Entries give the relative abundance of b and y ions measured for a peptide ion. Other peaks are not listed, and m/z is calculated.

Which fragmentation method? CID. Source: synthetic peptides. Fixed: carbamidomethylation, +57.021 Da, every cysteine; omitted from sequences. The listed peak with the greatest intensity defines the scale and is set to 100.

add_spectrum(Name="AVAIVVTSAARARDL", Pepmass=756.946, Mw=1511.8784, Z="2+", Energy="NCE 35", mz_array=[242.150, 247.129, 355.234, 403.230, 430.241, 454.302, 474.267, 480.765, 520.317, 530.299, 553.371, 579.833, 630.368, 633.886, 636.375, 654.419, 671.894, 691.399, 721.428, 741.451, 772.442, 812.488, 859.474, 883.525, 960.522, 1039.626, 1059.591, 1110.663, 1158.659, 1266.764, 1271.743, 1342.780], intensity_array=[4, 1, 6, 1, 1, 6, 3, 2, 1, 2, 3, 3, 1, 13, 3, 2, 5, 100, 5, 2, 1, 2, 2, 1, 2, 3, 3, 1, 2, 1, 1, 1], label=["b3", "y2", "b4", "y3", "y8++", "b5", "y4", "y9++", "b11++", "y10++", "b6", "y11++", "y5", "b13++", "y12++", "b7", "y13++", "b14++", "y14++", "b8", "y7", "b9", "y8", "b10", "y9", "b11", "y10", "b12", "y11", "b13", "y12", "y13"])

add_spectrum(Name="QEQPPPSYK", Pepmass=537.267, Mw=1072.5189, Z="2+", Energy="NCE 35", mz_array=[258.108, 296.160, 310.176, 344.687, 386.167, 397.208, 408.716, 473.237, 483.220, 494.261, 580.273, 591.314, 677.325, 688.366, 764.357, 816.425, 927.421, 945.468], intensity_array=[8, 1, 2, 8, 12, 3, 1, 5, 2, 6, 1, 19, 1, 100, 1, 8, 2, 1], label=["b2", "y5++", "y2", "y6++", "b3", "y3", "y7++", "y8++", "b4", "y4", "b5", "y5", "b6", "y6", "b7", "y7", "b8", "y8"])

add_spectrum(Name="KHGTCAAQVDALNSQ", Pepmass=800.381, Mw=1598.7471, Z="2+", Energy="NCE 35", mz_array=[234.108, 266.161, 323.183, 348.151, 363.671, 424.230, 427.701, 461.235, 477.235, 532.273, 534.748, 570.267, 584.261, 626.809, 647.299, 655.298, 683.830, 726.335, 727.346, 736.333, 746.368, 854.394, 874.427, 945.464, 953.462, 1016.501, 1068.489, 1139.526, 1176.531, 1252.610, 1277.579, 1334.600, 1366.653, 1453.685, 1471.659], intensity_array=[3, 5, 1, 11, 1, 2, 1, 6, 1, 11, 3, 19, 5, 33, 11, 12, 61, 27, 100, 5, 12, 31, 9, 5, 58, 2, 44, 29, 2, 54, 1, 11, 10, 3, 2], label=["y2", "b2", "b3", "y3", "b7++", "b4", "b8++", "y4", "b9++", "y5", "b10++", "b11++", "b5", "b12++", "y6", "b6", "b13++", "b7", "b14++", "y14++", "y7", "b8", "y8", "y9", "b9", "y10", "b10", "b11", "y11", "b12", "y12", "y13", "b13", "b14", "y14"])

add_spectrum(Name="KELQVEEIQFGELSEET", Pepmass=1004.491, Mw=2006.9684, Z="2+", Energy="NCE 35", mz_array=[371.229, 378.151, 465.183, 485.266, 499.287, 549.295, 578.267, 598.356, 622.830, 651.340, 707.309, 715.862, 727.398, 764.331, 772.404, 815.920, 856.441, 880.441, 911.399, 944.962, 969.525, 1039.458, 1097.584, 1152.542, 1244.652, 1281.584, 1301.674, 1410.627, 1430.716, 1509.696, 1543.800, 1630.832, 1637.754, 1750.838, 1759.875, 1879.881], intensity_array=[3, 2, 6, 1, 5, 1, 9, 16, 1, 1, 4, 5, 20, 17, 9, 8, 28, 20, 45, 66, 100, 50, 70, 19, 68, 8, 10, 15, 36, 6, 39, 12, 3, 2, 5, 1], label=["b3", "y3", "y4", "b8++", "b4", "b9++", "y5", "b5", "b10++", "b11++", "y6", "b12++", "b6", "y7", "b13++", "b14++", "b7", "b15++", "y8", "b16++", "b8", "y9", "b9", "y10", "b10", "y11", "b11", "y12", "b12", "y13", "b13", "b14", "y14", "y15", "b15", "y16"])

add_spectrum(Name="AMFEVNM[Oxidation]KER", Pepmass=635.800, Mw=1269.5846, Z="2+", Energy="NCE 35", mz_array=[203.085, 304.162, 347.171, 350.153, 432.257, 461.227, 479.196, 484.222, 534.761, 578.264, 579.292, 600.281, 692.307, 693.335, 792.403, 839.343, 921.446, 967.438, 1068.514, 1096.480, 1199.555], intensity_array=[5, 9, 2, 10, 8, 21, 36, 6, 100, 8, 14, 22, 2, 37, 39, 5, 27, 2, 21, 13, 1], label=["b2", "y2", "y5++", "b3", "y3", "y7++", "b4", "b8++", "y8++", "b5", "y4", "y9++", "b6", "y5", "y6", "b7", "y7", "b8", "y8", "b9", "y9"])

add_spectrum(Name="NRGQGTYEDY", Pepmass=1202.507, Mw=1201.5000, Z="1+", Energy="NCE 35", mz_array=[426.151, 456.231, 513.253, 589.214, 614.300, 690.262, 747.283, 777.364, 875.342, 906.406, 932.363, 1021.433, 1088.464], intensity_array=[1, 1, 1, 1, 1, 1, 1, 2, 1, 16, 2, 100, 2], label=["y3", "b4", "b5", "y4", "b6", "y5", "y6", "b7", "y7", "b8", "y8", "b9", "y9"])

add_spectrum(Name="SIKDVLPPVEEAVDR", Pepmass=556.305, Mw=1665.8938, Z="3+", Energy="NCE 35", mz_array=[175.119, 195.111, 201.123, 272.160, 290.146, 295.151, 328.703, 329.218, 359.672, 377.229, 389.214, 409.206, 425.755, 444.245, 457.733, 460.251, 475.289, 506.259, 539.811, 543.314, 562.801, 589.294, 604.332, 612.335, 639.851, 656.398, 669.849, 689.385, 718.337, 733.896, 746.898, 753.451, 817.405, 850.503, 914.458, 949.572, 1011.511, 1078.614, 1124.595], intensity_array=[1, 1, 1, 1, 5, 1, 1, 1, 3, 12, 10, 1, 8, 1, 4, 8, 15, 100, 8, 2, 1, 8, 6, 1, 7, 63, 1, 3, 15, 7, 2, 3, 3, 1, 9, 3, 2, 1, 1], label=["y1", "y3++", "b2", "b5++", "y2", "y5++", "b6++", "b3", "y6++", "b7++", "y3", "y7++", "b8++", "b4", "y8++", "y4", "b9++", "y9++", "b10++", "b5", "y10++", "y5", "b11++", "y11++", "b12++", "b6", "y12++", "b13++", "y6", "y13++", "b14++", "b7", "y7", "b8", "y8", "b9", "y9", "b10", "y10"])

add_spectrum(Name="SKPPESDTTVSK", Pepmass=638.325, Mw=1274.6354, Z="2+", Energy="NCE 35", mz_array=[216.134, 234.145, 313.187, 333.213, 369.187, 371.174, 410.240, 421.698, 434.261, 472.222, 521.756, 530.761, 535.309, 539.282, 565.272, 626.314, 650.336, 737.368, 741.341, 842.389, 866.410, 943.437, 963.463, 1042.505, 1060.516, 1129.537], intensity_array=[3, 1, 1, 1, 1, 1, 1, 1, 1, 1, 2, 100, 2, 1, 1, 1, 1, 1, 1, 1, 1, 1, 3, 1, 21, 1], label=["b2", "y2", "b3", "y3", "y7++", "b7++", "b4", "b8++", "y4", "b9++", "b10++", "y10++", "y5", "b5", "b11++", "b6", "y6", "y7", "b7", "b8", "y8", "b9", "y9", "b10", "y10", "b11"])

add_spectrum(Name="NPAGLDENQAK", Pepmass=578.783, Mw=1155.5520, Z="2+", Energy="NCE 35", mz_array=[212.103, 218.150, 283.140, 295.151, 340.162, 346.208, 352.664, 409.206, 437.717, 453.246, 460.251, 473.235, 521.762, 568.273, 589.294, 697.315, 704.321, 811.358, 817.405, 874.427, 939.417, 945.464, 1010.454, 1042.516], intensity_array=[19, 4, 13, 1, 8, 2, 1, 4, 4, 13, 11, 17, 69, 7, 15, 4, 55, 2, 25, 100, 3, 19, 5, 1], label=["b2", "y2", "b3", "y5++", "b4", "y3", "y6++", "y7++", "y8++", "b5", "y4", "y9++", "y10++", "b6", "y5", "b7", "y6", "b8", "y7", "y8", "b9", "y9", "b10", "y10"])

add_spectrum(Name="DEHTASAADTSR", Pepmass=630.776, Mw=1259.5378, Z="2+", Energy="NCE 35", mz_array=[245.077, 262.151, 321.130, 363.199, 382.136, 392.167, 440.212, 478.226, 483.183, 500.204, 508.741, 543.720, 549.263, 554.221, 573.263, 620.300, 641.253, 707.332, 712.290, 778.369, 783.327, 879.417, 898.354, 999.401, 1016.476, 1086.433, 1145.518], intensity_array=[1, 15, 1, 27, 22, 1, 4, 11, 25, 90, 100, 2, 23, 23, 43, 24, 11, 55, 10, 62, 11, 70, 19, 8, 5, 1, 1], label=["b2", "y2", "b6++", "y3", "b3", "b8++", "y9++", "y4", "b4", "b10++", "y10++", "b11++", "y5", "b5", "y11++", "y6", "b6", "y7", "b7", "y8", "b8", "y9", "b9", "b10", "y10", "b11", "y11"])

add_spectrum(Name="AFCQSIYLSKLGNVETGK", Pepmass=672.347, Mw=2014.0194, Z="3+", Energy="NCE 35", mz_array=[204.134, 217.616, 219.113, 267.150, 305.182, 324.172, 379.143, 409.224, 434.225, 473.272, 507.202, 516.788, 533.293, 573.330, 594.234, 599.800, 647.336, 654.862, 656.342, 704.357, 707.318, 711.404, 754.920, 791.408, 817.441, 818.949, 855.930, 870.381, 934.964, 945.536, 972.498, 983.466, 1032.568, 1070.498, 1145.652, 1198.593, 1308.716, 1311.677, 1368.698, 1482.741, 1508.832], intensity_array=[1, 1, 4, 1, 1, 1, 7, 1, 1, 4, 2, 8, 2, 10, 8, 100, 4, 13, 6, 13, 4, 7, 35, 1, 7, 52, 1, 4, 1, 1, 2, 2, 1, 2, 1, 1, 1, 1, 1, 1, 1], label=["y2", "y4++", "b2", "y5++", "y3", "y6++", "b3", "y8++", "y4", "y9++", "b4", "y10++", "y5", "y11++", "b5", "b10++", "y6", "y12++", "b11++", "y7", "b6", "y13++", "y14++", "b14++", "y8", "y15++", "b15++", "b7", "b17++", "y9", "y17++", "b8", "y10", "b9", "y11", "b10", "y12", "b11", "b12", "b13", "y14"])

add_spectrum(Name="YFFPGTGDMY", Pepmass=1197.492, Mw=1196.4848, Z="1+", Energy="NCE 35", mz_array=[428.149, 458.207, 485.170, 555.260, 586.218, 612.282, 643.239, 713.329, 740.292, 770.351, 885.378, 887.360, 1016.418, 1034.429], intensity_array=[10, 1, 1, 1, 1, 1, 1, 2, 100, 1, 5, 46, 13, 1], label=["y3", "b3", "y4", "b4", "y5", "b5", "y6", "b6", "y7", "b7", "b8", "y8", "b9", "y9"])

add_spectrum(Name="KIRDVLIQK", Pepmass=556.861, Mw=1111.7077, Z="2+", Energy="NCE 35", mz_array=[242.186, 251.173, 257.161, 275.171, 358.221, 363.237, 388.255, 398.287, 419.779, 436.272, 483.808, 492.814, 501.340, 513.314, 600.408, 612.383, 715.435, 725.467, 838.551, 871.536, 966.609, 984.620], intensity_array=[6, 1, 18, 14, 1, 4, 15, 8, 16, 3, 50, 38, 7, 34, 28, 9, 7, 37, 100, 3, 55, 12], label=["b2", "y4++", "b4++", "y2", "y6++", "b6++", "y3", "b3", "b7++", "y7++", "b8++", "y8++", "y4", "b4", "y5", "b5", "y6", "b6", "b7", "y7", "b8", "y8"])